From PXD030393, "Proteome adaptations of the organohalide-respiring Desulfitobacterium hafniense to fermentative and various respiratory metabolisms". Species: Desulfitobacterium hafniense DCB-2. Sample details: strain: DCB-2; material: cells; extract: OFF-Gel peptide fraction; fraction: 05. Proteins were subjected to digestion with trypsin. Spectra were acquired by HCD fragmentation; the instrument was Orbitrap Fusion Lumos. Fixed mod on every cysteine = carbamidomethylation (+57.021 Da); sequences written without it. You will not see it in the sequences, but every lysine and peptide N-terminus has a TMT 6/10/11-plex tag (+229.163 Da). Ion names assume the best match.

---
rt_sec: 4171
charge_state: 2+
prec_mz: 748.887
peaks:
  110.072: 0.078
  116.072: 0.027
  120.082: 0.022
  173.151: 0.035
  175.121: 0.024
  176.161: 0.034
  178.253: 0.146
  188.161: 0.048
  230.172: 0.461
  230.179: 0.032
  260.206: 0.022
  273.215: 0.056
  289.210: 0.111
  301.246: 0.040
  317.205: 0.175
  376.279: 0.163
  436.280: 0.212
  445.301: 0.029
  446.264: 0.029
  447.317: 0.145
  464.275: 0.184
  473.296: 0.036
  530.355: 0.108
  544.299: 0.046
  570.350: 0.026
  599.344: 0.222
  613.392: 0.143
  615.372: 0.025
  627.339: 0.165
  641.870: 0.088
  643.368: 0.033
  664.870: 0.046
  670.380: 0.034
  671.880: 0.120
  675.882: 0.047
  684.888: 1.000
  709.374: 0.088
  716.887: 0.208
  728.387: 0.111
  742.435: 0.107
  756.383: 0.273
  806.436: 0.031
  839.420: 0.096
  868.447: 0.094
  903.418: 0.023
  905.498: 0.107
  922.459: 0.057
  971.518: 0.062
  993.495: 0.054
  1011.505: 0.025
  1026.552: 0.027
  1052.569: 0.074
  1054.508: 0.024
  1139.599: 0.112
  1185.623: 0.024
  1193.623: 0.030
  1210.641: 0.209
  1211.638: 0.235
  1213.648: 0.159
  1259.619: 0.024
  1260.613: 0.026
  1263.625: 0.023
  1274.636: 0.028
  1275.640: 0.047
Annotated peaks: {"376.279": "y1", "447.317": "y2", "317.205": "b1", "464.275": "b2", "627.339": "b3", "756.383": "b4", "903.418": "b5", "530.355": "y3-CH4SO", "806.436": "y5-CH4SO", "446.264": "b2-H2O", "839.420": "b5-CH4SO", "289.210": "a1", "436.280": "a2", "599.344": "a3", "728.387": "a4", "716.887": "prec-CH4SO++", "120.082": "imm(F)", "230.172": "whole tag"}
Interpretation: SFYEM[Oxidation]M[Oxidation]AK
Confidence in the match: firm, 99%
Next best: none in contention
Modified residues: oxidation on M5 and oxidation on M6 | Formula: C61[13C]8H107N11[15N]2O19S2 | Theoretical neutral mass: 1495.7457 Da | Explained intensity: 42% | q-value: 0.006 | Measured neutral mass: 1495.759 Da